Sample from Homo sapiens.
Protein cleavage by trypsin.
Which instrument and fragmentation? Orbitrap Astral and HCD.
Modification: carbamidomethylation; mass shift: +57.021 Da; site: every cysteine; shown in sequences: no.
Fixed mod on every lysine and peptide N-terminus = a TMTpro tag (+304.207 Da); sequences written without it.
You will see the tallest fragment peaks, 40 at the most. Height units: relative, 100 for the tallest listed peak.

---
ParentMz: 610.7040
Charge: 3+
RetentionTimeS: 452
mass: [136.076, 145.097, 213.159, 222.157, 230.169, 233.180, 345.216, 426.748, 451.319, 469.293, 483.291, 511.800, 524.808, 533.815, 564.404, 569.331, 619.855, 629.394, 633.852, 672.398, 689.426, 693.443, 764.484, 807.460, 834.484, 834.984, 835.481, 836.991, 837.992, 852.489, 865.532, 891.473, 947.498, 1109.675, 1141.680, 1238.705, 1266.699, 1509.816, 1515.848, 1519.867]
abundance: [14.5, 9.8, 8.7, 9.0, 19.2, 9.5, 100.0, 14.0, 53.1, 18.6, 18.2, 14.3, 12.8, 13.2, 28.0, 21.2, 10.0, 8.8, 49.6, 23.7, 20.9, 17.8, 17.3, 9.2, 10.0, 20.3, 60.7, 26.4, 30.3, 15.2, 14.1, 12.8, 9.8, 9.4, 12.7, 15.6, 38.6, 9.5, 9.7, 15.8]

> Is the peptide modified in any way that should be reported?
None.

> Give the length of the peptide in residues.
Residues: 10.

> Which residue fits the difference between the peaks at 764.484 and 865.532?
Difference 101.048, in line with threonine (T) (residue mass 101.048).

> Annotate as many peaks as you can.
y1 +K = 451.319; y2 +I = 564.404; y3 +E = 693.443; y4 +A = 764.484; y5 +T = 865.532; y7 +YI = 1141.680; b3 +RLD = 689.426; b3 2+ = 345.216; b4 +Y = 852.489; b4 2+ = 426.748; b5 2+ +I = 483.291; b6 2+ +T = 533.815; b7 2+ +A = 569.331; b8 +E = 1266.699; b8 2+ = 633.852; y8-H2O = 1238.705; y8-H2O 2+ = 619.855; b3-NH3 = 672.398; b4-H2O = 834.484; b6-H2O 2+ = 524.808; imm(Y) = 136.076

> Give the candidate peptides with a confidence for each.
RLDYITAEIK [very high]

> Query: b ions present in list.
b3, b4, b5, b6, b7 and b8.

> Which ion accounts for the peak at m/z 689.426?
m/z 689.426 is assigned as b3, that is, the first 3 residues (RLD), charge 1+.

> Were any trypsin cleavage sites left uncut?
n = 1; after R1.

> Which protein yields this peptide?
Prefoldin subunit 6 (PFDN6, O15212), residues 79 to 88.